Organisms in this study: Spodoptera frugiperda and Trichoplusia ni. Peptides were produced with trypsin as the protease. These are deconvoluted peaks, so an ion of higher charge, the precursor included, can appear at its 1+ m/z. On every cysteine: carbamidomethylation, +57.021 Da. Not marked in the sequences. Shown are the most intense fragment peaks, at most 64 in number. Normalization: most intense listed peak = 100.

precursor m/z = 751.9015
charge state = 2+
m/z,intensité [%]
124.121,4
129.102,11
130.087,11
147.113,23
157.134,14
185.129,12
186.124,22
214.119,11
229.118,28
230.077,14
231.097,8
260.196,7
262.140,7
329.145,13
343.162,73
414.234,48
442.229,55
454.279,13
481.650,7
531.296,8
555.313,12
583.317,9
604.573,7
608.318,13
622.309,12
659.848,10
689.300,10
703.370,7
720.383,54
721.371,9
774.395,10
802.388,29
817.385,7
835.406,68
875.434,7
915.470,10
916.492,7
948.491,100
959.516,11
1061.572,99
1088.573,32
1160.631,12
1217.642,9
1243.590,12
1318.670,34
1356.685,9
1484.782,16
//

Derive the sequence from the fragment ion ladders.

The 2+ precursor ion, m/z 751.9015, has neutral mass 1501.788 Da.

y ladder, read from the C-terminal end, beginning with water plus a proton (19.018):
y1 147.113: +128.095 = K
y2 260.196: +113.083 = L/I
y4 454.279: +194.083 = perhaps G + H (order unknown)
y5 583.317: +129.038 = E
y6 720.383: +137.066 = H
y7 835.406: +115.023 = D
y8 948.491: +113.085 = L/I
y9 1061.572: +113.081 = L/I
y10 1160.631: +99.059 = V
How far from the last y ion to MH+? 342.16 = perhaps R + W (order unknown)

Reading from the N-terminal end, the b series starts at a proton (1.007):
b2 229.118: +228.111 = perhaps D + L/I, or E + V, or M + P (order unknown)
b3 343.162: +114.044 = N
b4 442.229: +99.067 = V
b5 555.313: +113.084 = L/I
b(n) 1243.590: +688.277 = residues left unassigned
b(n) 1356.685: +113.095 = L/I
Remaining mass between the last b ion and MH+ - H2O: 128.10 = K

Combined: [228.111 Da]NVLLDHE[194.083 Da]LK. These steps give only the mass of each gap. Mass does not tell L from I, so L stands for either.

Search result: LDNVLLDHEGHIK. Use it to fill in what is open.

The gap of 228.111 is LD, calculated 228.111.
The gap of 194.083 is GH, calculated 194.080.
The peptide's calculated mass is 1501.789 Da.

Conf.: very strong
Annotated peaks: {"948.491": "y(8)", "1061.572": "y(9)", "343.162": "b(3)", "835.406": "y(7)", "442.229": "b(4)", "720.383": "y(6)", "414.234": "a(4)", "229.118": "b(2)", "147.113": "y(1)", "186.124": "int. NV-CO", "230.077": "int. DN", "454.279": "y(4)", "329.145": "int. DNV", "622.309": "b(11)++", "555.313": "b(5)", "1243.590": "b(11)", "1160.631": "y(10)", "129.102": "y(1)-H2O", "130.087": "y(1)-NH3", "214.119": "int. NV", "1356.685": "b(12)", "583.317": "y(5)", "531.296": "y(9)++", "260.196": "y(2)", "817.385": "y(7)-H2O"}